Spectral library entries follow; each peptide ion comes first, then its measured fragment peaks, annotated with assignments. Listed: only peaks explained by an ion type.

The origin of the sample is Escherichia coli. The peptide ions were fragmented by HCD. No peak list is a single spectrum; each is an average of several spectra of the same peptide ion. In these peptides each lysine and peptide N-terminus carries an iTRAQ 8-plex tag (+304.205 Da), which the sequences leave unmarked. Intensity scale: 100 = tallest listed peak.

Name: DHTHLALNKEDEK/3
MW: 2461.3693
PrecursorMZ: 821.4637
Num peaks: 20
110.072 45 Imm-H
305.212 34 intact tag
398.207 18 b4 2+
420.240 100 b1
451.319 56 y1
490.269 18 b6 2+
529.308 11 a2
557.299 19 b2
580.362 27 y2
640.339 15 b3-H2O
658.355 10 b3
695.388 10 y3
742.429 5 y7 2+
795.403 23 b4
815.474 9 prec-H2O 3+
903.035 6 y10 2+
908.504 15 b5
942.022 10 b11 2+
979.541 10 b6
1022.087 6 y12 2+
Match confidence: almost certain